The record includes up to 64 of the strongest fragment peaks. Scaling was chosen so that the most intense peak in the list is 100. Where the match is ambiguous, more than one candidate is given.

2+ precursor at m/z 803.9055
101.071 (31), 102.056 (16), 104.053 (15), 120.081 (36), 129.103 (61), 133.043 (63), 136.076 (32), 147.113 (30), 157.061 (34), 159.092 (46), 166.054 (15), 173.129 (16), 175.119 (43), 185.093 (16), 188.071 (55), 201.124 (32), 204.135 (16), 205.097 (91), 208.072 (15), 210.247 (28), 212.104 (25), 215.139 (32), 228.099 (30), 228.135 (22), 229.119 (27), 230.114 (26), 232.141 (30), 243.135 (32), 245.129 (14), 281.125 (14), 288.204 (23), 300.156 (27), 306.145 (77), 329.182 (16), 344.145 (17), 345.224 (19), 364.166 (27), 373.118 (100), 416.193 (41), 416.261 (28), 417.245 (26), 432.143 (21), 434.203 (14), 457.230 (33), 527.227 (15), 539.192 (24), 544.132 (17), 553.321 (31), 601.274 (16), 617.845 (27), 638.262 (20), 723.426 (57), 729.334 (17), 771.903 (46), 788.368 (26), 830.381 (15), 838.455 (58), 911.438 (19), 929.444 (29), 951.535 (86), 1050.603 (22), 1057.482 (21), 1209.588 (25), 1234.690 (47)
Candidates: {"(-17.03)-QNM(+15.99)PSVIDGIHALGR": "near certain, 99%"}
Modifications: cyclisation to pyroglutamate on the N-terminus and oxidation on M3
Molecular formula: C68H111N21O22S
Calculated monoisotopic mass: 1605.7933 Da
Precursor error: +1.9 ppm
Matched intensity: 34%
Cleavages seen: 10 of 14
Neutral mass: 1605.796 Da
What each peak is: imm Q = 101.07 | imm M = 104.05 | y1 = 175.12 | b2-H2O = 208.07 | y2 = 232.14 | y3 = 345.22 | b3 = 373.12 | y4 = 416.26 | b5-H2O = 539.19 | y5 = 553.32 | y12^2 = 617.85 | b6-H2O = 638.26 | y7 = 723.43 | p-CH4SO^2 = 771.90 | y8 = 838.46 | y9 = 951.54 | y10 = 1050.60 | y12 = 1234.69

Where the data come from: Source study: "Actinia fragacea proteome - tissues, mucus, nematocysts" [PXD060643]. Origin (species): Actinia fragacea. Enzyme used for proteolysis: trypsin. The measurements used Q Exactive HF as the mass spectrometer and HCD for fragmentation.